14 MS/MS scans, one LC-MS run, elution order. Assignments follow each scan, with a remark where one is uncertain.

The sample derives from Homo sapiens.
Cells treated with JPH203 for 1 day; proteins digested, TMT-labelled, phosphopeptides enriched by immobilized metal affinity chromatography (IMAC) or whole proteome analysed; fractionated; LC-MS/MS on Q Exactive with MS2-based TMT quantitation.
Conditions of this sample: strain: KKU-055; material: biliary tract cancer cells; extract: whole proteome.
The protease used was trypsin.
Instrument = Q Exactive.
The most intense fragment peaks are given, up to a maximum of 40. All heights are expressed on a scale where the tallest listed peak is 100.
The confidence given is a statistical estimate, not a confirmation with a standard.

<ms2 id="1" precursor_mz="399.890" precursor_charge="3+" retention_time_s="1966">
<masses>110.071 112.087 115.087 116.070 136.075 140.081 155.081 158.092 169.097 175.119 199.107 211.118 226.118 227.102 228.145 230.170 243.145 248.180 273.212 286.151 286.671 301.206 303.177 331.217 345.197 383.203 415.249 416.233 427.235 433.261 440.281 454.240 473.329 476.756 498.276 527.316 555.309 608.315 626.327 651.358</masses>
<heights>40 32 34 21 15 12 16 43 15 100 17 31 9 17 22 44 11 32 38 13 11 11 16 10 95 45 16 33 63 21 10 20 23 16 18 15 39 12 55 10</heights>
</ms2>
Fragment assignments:
y1	175.119
y2	331.217
y5++	286.671
y8++	427.235
b1	345.197
b4	626.327
y1-NH3	158.092
y4-NH3	498.276
y5-NH3	555.309
y6-H2O	651.358
b4-H2O	608.315
internal-PG	155.081
immonium R-NH3	112.087
cleaved tag	230.170
Suggested sequence: (tmt)-DSPPGSPRR
Reliability: tentative

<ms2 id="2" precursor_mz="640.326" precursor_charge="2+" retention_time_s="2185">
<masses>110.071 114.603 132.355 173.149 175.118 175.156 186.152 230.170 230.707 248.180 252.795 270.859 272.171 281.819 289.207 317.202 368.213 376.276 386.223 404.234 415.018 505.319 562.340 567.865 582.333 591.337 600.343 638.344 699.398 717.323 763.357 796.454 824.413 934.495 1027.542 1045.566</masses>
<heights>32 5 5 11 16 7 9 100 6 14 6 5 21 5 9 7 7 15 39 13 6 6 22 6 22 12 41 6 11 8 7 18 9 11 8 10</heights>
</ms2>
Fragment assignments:
y1	376.276
y2	505.319
y3	562.340
y4	699.398
y5	796.454
b1	317.202
b2-H3PO4	386.223
a1	289.207
precursor-H3PO4++	591.337
immonium H	110.071
cleaved tag	230.170
Suggested sequence: (tmt)-SS(ph)PHGEK(tmt)
Reliability: good
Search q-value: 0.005

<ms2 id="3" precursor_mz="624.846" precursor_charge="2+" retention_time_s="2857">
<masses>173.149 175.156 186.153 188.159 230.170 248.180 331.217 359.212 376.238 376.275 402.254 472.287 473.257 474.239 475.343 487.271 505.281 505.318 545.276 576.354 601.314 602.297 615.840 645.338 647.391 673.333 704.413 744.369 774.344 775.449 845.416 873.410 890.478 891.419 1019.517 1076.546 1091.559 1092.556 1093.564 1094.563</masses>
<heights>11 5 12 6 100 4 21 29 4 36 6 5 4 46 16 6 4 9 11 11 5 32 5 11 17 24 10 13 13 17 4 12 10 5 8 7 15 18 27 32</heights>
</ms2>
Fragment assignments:
y1	376.275
y2	505.318
y3	576.354
b3	487.271
b5	673.333
b6	744.369
b7	873.410
a5	645.338
a7	845.416
precursor-H2O++	615.840
cleaved tag	230.170
Suggested sequence: (tmt)-ADAADAEK(tmt)
Reliability: speculative
Alternatives: (tmt)-ADADAAEK(tmt) (speculative); (tmt)-AQEDAEK(tmt) (speculative)

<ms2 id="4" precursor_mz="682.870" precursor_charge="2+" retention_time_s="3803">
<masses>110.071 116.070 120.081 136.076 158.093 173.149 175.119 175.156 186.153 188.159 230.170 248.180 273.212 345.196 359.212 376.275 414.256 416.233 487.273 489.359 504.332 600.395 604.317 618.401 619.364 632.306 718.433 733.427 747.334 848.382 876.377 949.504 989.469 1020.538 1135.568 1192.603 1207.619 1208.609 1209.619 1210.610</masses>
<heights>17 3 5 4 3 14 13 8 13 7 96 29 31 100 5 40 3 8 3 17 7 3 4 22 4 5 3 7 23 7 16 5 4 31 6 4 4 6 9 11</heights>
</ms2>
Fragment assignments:
y1	376.275
y2	489.359
y3	618.401
y4	733.427
y6	949.504
y7	1020.538
b1	345.196
b2	416.233
b4	632.306
b5	747.334
b6	876.377
b7	989.469
y3-H2O	600.395
a4	604.317
a6	848.382
cleaved tag	230.170
Suggested sequence: (tmt)-DASEDELK(tmt)
Reliability: tentative
Alternatives: (tmt)-DASDEELK(tmt) (speculative)

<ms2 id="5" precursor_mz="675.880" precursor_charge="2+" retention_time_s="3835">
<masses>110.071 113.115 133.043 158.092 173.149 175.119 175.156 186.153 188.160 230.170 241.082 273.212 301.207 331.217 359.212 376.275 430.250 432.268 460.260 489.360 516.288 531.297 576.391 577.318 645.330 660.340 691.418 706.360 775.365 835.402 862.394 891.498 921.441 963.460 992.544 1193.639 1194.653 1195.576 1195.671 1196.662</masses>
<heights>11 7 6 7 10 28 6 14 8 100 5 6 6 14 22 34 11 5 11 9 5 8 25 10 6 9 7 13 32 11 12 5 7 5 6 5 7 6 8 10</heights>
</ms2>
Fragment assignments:
y1	376.275
y3	576.391
y4	691.418
y7	992.544
b1	359.212
b2	430.250
b3	531.297
b4	660.340
b5	775.365
a1	331.217
cleaved tag	230.170
Suggested sequence: (tmt)-EATEDLSK(tmt)
Reliability: good
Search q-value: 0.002
Further peaks fit a co-eluting peptide: (tmt)-AEFEEQNVR (2+), giving y1 175.119, y4 516.288, b3 577.318, y5 645.330, b4 706.360, b5 835.402, y7 921.441, b6 963.460

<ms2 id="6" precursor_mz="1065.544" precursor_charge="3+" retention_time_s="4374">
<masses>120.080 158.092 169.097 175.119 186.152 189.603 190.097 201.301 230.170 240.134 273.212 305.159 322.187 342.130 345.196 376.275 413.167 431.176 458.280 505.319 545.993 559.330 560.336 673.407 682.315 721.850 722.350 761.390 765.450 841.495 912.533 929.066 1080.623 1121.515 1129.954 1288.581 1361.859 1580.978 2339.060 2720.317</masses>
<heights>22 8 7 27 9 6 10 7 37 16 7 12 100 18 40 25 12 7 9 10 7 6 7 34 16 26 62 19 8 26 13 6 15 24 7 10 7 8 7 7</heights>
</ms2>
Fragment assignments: no ion series assigned
Suggested sequence: not identified

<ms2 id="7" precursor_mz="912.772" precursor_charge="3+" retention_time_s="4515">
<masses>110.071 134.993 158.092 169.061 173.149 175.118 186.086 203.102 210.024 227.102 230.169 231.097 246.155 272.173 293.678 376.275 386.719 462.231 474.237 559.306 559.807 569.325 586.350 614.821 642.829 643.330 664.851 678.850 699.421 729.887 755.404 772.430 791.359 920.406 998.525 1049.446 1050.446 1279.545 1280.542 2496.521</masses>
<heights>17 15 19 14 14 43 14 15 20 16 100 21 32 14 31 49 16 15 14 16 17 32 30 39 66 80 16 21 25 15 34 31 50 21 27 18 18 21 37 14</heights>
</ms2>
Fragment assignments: no ion series assigned
Suggested sequence: none found

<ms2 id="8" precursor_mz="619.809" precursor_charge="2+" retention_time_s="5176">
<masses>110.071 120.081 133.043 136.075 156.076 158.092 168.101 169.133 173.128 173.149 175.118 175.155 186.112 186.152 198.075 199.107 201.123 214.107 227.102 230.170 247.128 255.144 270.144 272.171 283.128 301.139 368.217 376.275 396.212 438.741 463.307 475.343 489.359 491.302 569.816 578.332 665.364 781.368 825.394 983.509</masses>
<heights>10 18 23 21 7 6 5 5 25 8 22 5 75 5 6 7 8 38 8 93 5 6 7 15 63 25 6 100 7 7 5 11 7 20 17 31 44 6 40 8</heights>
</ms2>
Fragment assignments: no ion series assigned
Suggested sequence: no confident match

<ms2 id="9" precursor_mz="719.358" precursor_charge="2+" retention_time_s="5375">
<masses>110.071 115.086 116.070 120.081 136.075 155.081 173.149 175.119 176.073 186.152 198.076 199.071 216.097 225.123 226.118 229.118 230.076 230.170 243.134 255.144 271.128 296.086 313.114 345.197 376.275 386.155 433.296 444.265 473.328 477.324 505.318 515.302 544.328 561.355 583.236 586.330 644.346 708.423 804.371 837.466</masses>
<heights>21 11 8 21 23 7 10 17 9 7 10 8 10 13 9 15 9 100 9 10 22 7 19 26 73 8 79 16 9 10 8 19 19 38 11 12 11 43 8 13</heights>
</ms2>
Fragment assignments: no ion series assigned
Suggested sequence: no confident match

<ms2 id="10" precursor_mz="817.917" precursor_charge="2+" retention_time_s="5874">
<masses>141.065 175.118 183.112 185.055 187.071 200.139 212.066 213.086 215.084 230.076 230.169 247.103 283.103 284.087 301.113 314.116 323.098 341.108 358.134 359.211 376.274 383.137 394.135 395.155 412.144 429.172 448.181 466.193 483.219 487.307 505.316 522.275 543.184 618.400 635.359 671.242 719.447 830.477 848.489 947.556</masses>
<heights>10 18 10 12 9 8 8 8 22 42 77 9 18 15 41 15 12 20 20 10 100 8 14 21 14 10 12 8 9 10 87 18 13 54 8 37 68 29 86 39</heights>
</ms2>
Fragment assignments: no ion series assigned
Suggested sequence: not identified

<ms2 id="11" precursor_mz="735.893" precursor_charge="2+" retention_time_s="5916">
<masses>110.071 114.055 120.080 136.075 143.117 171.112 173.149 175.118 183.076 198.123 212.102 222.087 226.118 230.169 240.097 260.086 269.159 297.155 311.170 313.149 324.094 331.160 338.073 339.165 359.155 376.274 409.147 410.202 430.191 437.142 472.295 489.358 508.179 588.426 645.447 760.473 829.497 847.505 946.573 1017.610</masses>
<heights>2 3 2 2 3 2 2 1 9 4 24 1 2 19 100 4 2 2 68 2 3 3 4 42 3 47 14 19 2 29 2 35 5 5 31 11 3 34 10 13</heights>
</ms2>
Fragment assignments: no ion series assigned
Suggested sequence: no reliable match

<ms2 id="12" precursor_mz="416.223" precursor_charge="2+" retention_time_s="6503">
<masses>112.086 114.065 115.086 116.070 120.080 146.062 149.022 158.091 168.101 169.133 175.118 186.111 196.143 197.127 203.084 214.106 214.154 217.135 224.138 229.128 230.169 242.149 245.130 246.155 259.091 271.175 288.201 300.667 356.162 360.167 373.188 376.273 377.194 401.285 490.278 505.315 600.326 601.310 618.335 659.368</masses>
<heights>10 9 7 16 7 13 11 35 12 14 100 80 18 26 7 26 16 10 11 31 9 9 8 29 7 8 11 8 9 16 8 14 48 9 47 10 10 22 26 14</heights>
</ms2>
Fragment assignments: no ion series assigned
Suggested sequence: unknown

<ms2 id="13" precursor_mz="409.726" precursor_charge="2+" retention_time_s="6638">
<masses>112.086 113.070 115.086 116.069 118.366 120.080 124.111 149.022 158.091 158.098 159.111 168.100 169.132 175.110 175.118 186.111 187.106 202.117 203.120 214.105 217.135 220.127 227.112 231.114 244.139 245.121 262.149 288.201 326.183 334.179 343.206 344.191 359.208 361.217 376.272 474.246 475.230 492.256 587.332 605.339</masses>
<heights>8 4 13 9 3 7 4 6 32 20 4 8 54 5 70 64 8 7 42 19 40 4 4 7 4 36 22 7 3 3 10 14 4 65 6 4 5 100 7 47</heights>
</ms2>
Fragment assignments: no ion series assigned
Suggested sequence: unassigned

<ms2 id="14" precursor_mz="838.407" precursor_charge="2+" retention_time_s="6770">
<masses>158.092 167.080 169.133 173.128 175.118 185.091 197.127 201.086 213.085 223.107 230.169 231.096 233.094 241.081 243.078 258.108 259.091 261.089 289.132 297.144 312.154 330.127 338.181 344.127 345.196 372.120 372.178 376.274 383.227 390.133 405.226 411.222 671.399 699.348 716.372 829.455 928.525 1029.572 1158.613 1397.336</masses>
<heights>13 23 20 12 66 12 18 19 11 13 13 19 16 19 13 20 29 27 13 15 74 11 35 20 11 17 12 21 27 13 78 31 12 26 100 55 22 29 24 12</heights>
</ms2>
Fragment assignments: no ion series assigned
Suggested sequence: no confident match